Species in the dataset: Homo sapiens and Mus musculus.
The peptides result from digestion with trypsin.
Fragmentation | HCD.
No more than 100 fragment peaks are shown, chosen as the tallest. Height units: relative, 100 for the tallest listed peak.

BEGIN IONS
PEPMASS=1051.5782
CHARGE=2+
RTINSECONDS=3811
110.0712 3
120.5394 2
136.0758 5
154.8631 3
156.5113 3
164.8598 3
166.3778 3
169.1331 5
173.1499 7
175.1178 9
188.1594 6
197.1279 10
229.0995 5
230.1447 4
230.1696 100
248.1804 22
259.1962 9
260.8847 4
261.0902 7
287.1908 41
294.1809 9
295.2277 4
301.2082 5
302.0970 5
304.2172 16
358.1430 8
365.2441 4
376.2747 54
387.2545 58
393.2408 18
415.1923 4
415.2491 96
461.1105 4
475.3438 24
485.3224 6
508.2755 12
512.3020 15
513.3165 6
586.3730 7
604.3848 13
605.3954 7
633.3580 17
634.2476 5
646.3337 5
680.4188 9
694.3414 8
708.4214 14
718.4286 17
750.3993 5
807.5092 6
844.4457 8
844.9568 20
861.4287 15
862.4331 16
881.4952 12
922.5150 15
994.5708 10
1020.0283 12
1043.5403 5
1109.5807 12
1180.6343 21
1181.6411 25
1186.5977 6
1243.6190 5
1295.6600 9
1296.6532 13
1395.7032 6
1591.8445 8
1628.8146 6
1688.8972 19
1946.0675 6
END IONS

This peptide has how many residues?
The peptide is 15 residues long.

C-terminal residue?
That is lysine (K).

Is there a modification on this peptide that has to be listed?
Yes, namely a TMT 6/10/11-plex tag on the N-terminus and a TMT 6/10/11-plex tag on K15.

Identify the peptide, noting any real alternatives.
(tmt)-GQPPVVDGELYNEVK(tmt)
Probability: 0.99
Competing matches: none

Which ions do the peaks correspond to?
230.1696 [cleaved tag] | 415.2491 [b2] | 387.2545 [a2] | 376.2747 [y1] | 287.1908 [b1] | 1181.6411 [y8 iso1] | 475.3438 [y2] | 1180.6343 [y8] | 718.4286 [y4] | 512.3020 [b3] | 922.5150 [b7] | 708.4214 [b5] | 604.3848 [y3] | 1296.6532 [y9 iso1] | 508.2755 [internal PPVVD] | 881.4952 [y5] | 994.5708 [y6] | 197.1279 [internal PV] | 294.1809 [internal PPV] | 1295.6600 [y9] | 259.1962 [a1] | 586.3730 [y3-H2O] | 169.1331 [internal PV-CO] | 136.0758 [immonium Y] | 302.0970 [internal DGE]

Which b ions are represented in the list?
b1, b2, b3, b5 and b7.

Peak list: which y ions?
y1, y2, y3, y4, y5, y6, y8 and y9.